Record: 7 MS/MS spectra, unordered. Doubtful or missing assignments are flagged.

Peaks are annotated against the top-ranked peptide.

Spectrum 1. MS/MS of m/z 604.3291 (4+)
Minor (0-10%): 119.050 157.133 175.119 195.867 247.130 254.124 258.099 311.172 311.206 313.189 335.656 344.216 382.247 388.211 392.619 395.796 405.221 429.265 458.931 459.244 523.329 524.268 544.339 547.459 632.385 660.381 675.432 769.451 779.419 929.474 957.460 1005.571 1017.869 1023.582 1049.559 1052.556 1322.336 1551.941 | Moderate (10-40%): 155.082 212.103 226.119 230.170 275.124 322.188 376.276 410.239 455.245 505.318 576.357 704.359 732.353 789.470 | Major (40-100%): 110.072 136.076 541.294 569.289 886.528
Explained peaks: 376.276 = y1 +K(+229.16), 505.318 = y2 +E, 576.357 = y3 +A, 675.432 = y4 +V, 789.470 = y5 +N, 886.528 = y6 +P, 1023.582 = y7 +H, 455.245 = b2 +(+229.16)-D(-18.01)Q, 569.289 = b3 +N, 732.353 = b4 +Y, 957.460 = b7 +PGA, 1005.571 = y7-18, 541.294 = a3, 704.359 = a4, 929.474 = a7, 155.082 = int PG, 212.103 = int PN, 226.119 = int PGA, 247.130 = int HH-28, 275.124 = int HH, 311.172 = int PNV, 313.189 = int GAIA, 322.188 = int AIH, 388.211 = int IHH, 410.239 = int PGAIA, 459.244 = int AIHH, 523.329 = int PGAIAI, 110.072 = imm(H), 136.076 = imm(Y), 230.170 = cleaved tag
Leading candidate: (+229.16)-D(-18.01)QNYPGAIAIHHPNVAEK(+229.16)
Assignment confidence: 0.90
Other contenders: -
Protein match: Protease 1 (P15636)
Measured neutral mass: 2413.287 Da

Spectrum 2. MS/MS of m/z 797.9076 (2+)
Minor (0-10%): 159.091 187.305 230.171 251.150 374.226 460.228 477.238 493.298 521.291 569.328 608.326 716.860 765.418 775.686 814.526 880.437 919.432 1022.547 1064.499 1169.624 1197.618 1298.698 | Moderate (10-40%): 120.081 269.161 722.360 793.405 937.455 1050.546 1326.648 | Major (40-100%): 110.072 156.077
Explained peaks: 156.077 = y1 +H, 269.161 = y2 +I, 374.226 = b2 +(+229.16)-GS, 521.291 = b3 +F, 608.326 = b4 +S, 722.360 = b5 +N, 793.405 = b6 +A, 880.437 = b7 +S, 937.455 = b8 +G, 1050.546 = b9 +L, 1197.618 = b10 +F, 1326.648 = b11 +E, 251.150 = y2-18, 919.432 = b8-18, 493.298 = a3, 1022.547 = a9, 1169.624 = a10, 110.072 = imm(H), 120.081 = imm(F), 230.171 = cleaved tag
Leading candidate: (+229.16)-GSFSNASGLFEIH
Assignment confidence: 0.99
Other contenders: -
Protein match: eIF-2-alpha kinase GCN2 (EIF2AK4, Q9P2K8)
Measured neutral mass: 1593.801 Da

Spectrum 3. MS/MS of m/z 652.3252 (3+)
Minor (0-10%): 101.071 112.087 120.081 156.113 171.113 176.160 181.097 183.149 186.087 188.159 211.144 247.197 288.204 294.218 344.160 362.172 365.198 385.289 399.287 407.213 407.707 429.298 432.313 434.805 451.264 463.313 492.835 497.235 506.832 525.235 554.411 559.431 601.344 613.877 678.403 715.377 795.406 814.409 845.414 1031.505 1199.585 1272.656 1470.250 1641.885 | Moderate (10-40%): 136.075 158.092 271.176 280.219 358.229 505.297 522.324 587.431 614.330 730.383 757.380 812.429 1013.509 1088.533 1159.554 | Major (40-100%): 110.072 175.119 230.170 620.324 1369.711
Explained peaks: 175.119 = y1 +R, 288.204 = y2 +I, 451.264 = y3 +Y, 614.330 = y4 +Y, 715.377 = y5 +T, 812.429 = y6 +P, 1013.509 = y8 +SN, 358.229 = b1 +(+229.16)-Q, 505.297 = b2 +F, 620.324 = b3 +D, 757.380 = b4 +H, 814.409 = b5 +G, 407.707 = b5(2+), 158.092 = y1-17, 271.176 = y2-17, 795.406 = y6-17, 186.087 = int GQ, 344.160 = int PTY-18, 362.172 = int PTY, 525.235 = int PTYY, 101.071 = imm(Q), 110.072 = imm(H), 112.087 = imm(R-17), 120.081 = imm(F), 136.075 = imm(Y), 230.170 = cleaved tag
Leading candidate: (+229.16)-QFDHGQSNPTYYIR
Assignment confidence: 0.99
Other contenders: -
Protein match: Acyl-CoA dehydrogenase family member 10 (ACAD10, Q6JQN1)
Measured neutral mass: 1953.954 Da

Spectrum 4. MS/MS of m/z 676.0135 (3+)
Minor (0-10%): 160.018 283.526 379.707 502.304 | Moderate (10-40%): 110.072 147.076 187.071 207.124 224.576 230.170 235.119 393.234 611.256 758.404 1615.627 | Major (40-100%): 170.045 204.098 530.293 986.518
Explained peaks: 147.076 = y1 +Q, 204.098 = y2 +G, 393.234 = b1 +(+229.16)-Y, 530.293 = b2 +H, 758.404 = b4 +ID, 379.707 = b4(2+), 986.518 = b6 +LD, 187.071 = y2-17, 207.124 = int PH-28, 235.119 = int PH, 611.256 = int PHFND, 110.072 = imm(H), 230.170 = cleaved tag
Leading candidate: (+229.16)-YHIDLDPHFNDILGQ
Assignment confidence: 0.90
Other contenders: -
Protein match: Casein kinase II subunit alpha' (CSNK2A2, P19784)
Measured neutral mass: 2025.019 Da

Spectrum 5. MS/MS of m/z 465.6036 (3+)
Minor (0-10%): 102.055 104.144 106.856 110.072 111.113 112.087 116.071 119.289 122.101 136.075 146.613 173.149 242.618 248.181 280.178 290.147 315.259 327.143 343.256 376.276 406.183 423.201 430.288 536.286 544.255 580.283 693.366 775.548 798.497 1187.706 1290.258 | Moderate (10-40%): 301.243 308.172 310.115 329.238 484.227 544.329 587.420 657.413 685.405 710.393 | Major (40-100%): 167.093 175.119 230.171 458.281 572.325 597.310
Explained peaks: 175.119 = y1 +R, 290.147 = y2 +D, 484.227 = y3 +H(+57.02), 242.618 = y3(2+), 597.310 = y4 +L, 710.393 = y5 +L, 329.238 = b1 +(+229.16)-V, 458.281 = b2 +E, 572.325 = b3 +N, 685.405 = b4 +I, 798.497 = b5 +L, 580.283 = y4-17, 693.366 = y5-17, 301.243 = a1, 430.288 = a2, 544.329 = a3, 657.413 = a4, 280.178 = int LH(+57.02)-28, 308.172 = int LH(+57.02), 310.115 = int H(+57.02)D, 423.201 = int LH(+57.02)D, 536.286 = int LLH(+57.02)D, 102.055 = imm(E), 110.072 = imm(H), 112.087 = imm(R-17), 230.171 = cleaved tag
Leading candidate: (+229.16)-VENILLH(+57.02)DR
Assignment confidence: 0.75
Other contenders: -
Measured neutral mass: 1393.789 Da

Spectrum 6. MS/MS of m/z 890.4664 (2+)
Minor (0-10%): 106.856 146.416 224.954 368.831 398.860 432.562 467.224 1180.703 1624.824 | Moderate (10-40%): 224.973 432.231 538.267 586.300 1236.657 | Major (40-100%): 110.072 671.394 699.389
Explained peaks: 432.231 = b2 +(+229.16)-DS, 586.300 = b4 +PG, 699.389 = b5 +I, 1236.657 = b11, 671.394 = a5, 467.224 = int PPSAN, 110.072 = imm(H)
Leading candidate: (+229.16)-DSPGIPPSANAHQLF
Assignment confidence: 0.80
Other contenders: -
Measured neutral mass: 1778.918 Da

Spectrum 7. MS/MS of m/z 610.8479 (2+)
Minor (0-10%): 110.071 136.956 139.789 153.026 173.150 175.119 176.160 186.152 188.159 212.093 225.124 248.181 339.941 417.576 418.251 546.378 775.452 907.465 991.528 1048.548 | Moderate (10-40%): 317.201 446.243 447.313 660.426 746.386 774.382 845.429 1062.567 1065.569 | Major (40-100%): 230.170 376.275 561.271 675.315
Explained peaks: 376.275 = y1 +K(+229.16), 447.313 = y2 +A, 546.378 = y3 +V, 660.426 = y4 +N, 775.452 = y5 +D, 317.201 = b1 +(+229.16)-S, 446.243 = b2 +E, 561.271 = b3 +D, 675.315 = b4 +N, 774.382 = b5 +V, 845.429 = b6 +A, 418.251 = a2, 746.386 = a5, 230.170 = cleaved tag
Leading candidate: (+229.16)-SEDNVAK(+229.16)
Assignment confidence: 0.99
Other contenders: -
Protein match: Tyrosine-protein kinase CSK (CSK, P41240)
Measured neutral mass: 1219.681 Da

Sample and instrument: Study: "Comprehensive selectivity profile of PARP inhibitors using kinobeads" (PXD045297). The biological source of the sample is Homo sapiens. Cleaved with trypsin.